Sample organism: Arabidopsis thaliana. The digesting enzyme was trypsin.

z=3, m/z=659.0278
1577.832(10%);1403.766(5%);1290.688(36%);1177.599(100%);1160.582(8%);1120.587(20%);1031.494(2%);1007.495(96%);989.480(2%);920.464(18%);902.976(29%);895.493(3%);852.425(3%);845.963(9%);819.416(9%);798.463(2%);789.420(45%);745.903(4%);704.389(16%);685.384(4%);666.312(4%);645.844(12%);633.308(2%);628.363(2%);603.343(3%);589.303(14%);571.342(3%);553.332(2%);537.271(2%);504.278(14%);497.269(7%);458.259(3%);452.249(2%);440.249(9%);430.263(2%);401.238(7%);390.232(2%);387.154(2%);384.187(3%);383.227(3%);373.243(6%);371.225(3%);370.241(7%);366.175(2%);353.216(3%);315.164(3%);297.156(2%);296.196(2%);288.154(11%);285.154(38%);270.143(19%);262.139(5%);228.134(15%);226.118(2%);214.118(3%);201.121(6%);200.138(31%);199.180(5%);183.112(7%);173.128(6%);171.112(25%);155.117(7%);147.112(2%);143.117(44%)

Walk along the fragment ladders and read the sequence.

A neutral mass of 1974.062 Da follows from the precursor at m/z 659.0278 with charge 3+.

With water plus a proton (19.018) as the starting point, the y ladder from the C-terminus reads:
y1 147.112: +128.094 = K
y2 262.139: +115.027 = D
y3 390.232: +128.093 = K
y4 504.278: +114.046 = N
y5 603.343: +99.065 = V
y6 704.389: +101.046 = T
y7 819.416: +115.027 = D
y8 920.464: +101.048 = T
y9 1007.495: +87.031 = S
y10 1120.587: +113.092 = L/I
y11 1177.599: +57.012 = G
y12 1290.688: +113.089 = L/I
y13 1403.766: +113.078 = L/I
y15 1577.832: +174.066 = maybe A + C, or S + S; order not shown
Difference between MH+ and the last y ion: 397.24 = a gap of unknown composition

Start at 1.007 (a proton) and follow the b series from the N-terminus:
b2 171.112: +170.105 = maybe A + V, or G + L/I; order not shown
b3 285.154: +114.042 = N
b? 685.384: +400.230 = a gap of unknown composition
b? 798.463: +113.079 = L/I

Between the cleavages of b 285.154 and y 1577.832, by the precursor mass: 113.09 = L/I

Reading, N- to C-terminus: <170.105>NL<174.066>LLGLSTDTVNKDK (unresolved stretches are given as masses). Mass does not tell L from I, so L stands for either.

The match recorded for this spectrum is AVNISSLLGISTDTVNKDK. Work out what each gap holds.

Gap 170.105 -> AV (170.106)
Gap 174.066 -> SS (174.064)
Peptide mass: 1974.063 Da (calculated).

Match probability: 99%
Peak identities:
143.117 → a2
147.112 → y1
171.112 → b2
173.128 → internal IS-CO
183.112 → internal IS-H2O
200.138 → internal NI-CO
201.121 → internal IS
214.118 → internal VN
228.134 → internal NI
262.139 → y2
270.143 → internal ISS-H2O
285.154 → b3
288.154 → internal ISS
297.156 → internal NIS-H2O
315.164 → internal NIS
371.225 → internal SLLG
390.232 → y3
401.238 → internal ISSL
504.278 → y4
589.303 → y11^2
603.343 → y5
645.844 → y12^2
685.384 → b7
704.389 → y6
745.903 → y14^2
789.420 → y15^2
798.463 → b8
819.416 → y7
845.963 → y16^2
902.976 → y17^2
920.464 → y8
989.480 → y9-H2O
1007.495 → y9
1120.587 → y10
1160.582 → y11-NH3
1177.599 → y11
1290.688 → y12
1403.766 → y13
1577.832 → y15